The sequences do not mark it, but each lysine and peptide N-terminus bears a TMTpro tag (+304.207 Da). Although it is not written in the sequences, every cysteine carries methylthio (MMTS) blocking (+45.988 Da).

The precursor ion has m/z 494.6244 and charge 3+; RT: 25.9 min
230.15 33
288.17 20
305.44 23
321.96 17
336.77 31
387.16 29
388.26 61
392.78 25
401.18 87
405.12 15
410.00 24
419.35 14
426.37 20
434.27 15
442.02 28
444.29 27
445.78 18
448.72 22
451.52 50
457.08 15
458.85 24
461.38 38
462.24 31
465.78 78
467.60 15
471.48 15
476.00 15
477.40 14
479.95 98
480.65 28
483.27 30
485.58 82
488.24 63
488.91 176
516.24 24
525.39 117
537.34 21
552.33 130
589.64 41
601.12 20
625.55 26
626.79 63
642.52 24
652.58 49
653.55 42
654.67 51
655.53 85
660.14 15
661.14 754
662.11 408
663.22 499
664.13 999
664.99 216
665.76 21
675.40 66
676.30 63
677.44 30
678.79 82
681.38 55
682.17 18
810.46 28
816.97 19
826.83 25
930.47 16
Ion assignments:
552.33 → y2 +TK
681.38 → y3 +E
810.46 → y4 +E
461.38 → b1 +R
401.18 → b4²⁺ +PNE
930.47 → b5 +E
465.78 → b5²⁺
516.24 → b6²⁺ +T
655.53 → b3-NH3
488.91 → precursor-H2O³⁺
Best match: RPNEETK [0.95]
Molecular formula: C51[13C]14H110N14[15N]4O20 | Precursor mass error: +1.3 ppm | Bonds covered: 5 of 6 | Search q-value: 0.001 | Protein match: E3 ubiquitin-protein ligase RBBP6 (RBBP6, Q7Z6E9)

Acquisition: The sample was prepared from Homo sapiens. Conditions of this sample: strain: neuroblastoma cell line expressing inducible ALK-BirA*; material: cells; extract: streptavidin pull-down of biotinylated proteins. The proteins had been digested by trypsin. The instrument was Orbitrap Fusion Lumos, and the fragmentation method was CID. The fragment scans are low resolution (about ±0.5 m/z).